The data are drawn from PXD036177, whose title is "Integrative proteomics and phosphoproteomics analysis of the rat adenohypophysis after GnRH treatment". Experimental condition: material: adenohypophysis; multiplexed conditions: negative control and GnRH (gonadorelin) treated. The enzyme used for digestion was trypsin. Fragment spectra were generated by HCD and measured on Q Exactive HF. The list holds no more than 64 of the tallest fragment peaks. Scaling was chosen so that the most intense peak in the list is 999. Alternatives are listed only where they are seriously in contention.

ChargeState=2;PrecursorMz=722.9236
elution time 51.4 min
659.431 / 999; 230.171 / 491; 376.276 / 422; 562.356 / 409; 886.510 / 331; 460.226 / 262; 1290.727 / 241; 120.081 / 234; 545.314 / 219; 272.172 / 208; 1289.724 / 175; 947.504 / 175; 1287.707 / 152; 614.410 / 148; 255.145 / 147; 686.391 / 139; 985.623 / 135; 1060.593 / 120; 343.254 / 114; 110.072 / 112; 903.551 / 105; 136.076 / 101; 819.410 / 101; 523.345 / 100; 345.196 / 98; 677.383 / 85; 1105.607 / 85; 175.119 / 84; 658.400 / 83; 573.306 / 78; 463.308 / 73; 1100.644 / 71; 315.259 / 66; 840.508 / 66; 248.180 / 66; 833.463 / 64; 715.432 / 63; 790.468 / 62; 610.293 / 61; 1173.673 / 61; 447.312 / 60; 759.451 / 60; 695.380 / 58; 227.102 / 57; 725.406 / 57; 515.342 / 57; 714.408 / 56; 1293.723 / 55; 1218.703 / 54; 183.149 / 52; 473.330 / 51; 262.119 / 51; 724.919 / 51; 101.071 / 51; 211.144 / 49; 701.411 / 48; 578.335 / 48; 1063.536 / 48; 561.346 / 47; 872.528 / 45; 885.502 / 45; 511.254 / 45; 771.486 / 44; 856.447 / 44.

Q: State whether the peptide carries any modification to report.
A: Yes - a TMT 6/10/11-plex tag on the N-terminus.

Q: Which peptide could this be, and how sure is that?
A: [TMT6plex]-DDLIFNIIPR - secure

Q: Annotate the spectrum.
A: 120.081 -> imm F, 175.119 -> y1, 230.171 -> whole tag, 255.145 -> y2-NH3, 272.172 -> y2, 345.196 -> b1, 460.226 -> b2, 545.314 -> a3, 573.306 -> b3, 658.400 -> a4, 686.391 -> b4, 714.408 -> precursor-NH3^2+, 759.451 -> y6, 833.463 -> b5, 872.528 -> y7, 947.504 -> b6, 985.623 -> y8, 1060.593 -> b7, 1100.644 -> y9, 1173.673 -> b8

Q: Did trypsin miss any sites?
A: There are none.

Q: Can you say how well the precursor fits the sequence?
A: The theoretical m/z is 722.9217, which gives an error of +2.6 ppm.

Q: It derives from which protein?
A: Transmembrane protein 126A (Tmem126a, Q5HZA9), residues 11 to 20 (not unique: other genes encoding it, 1).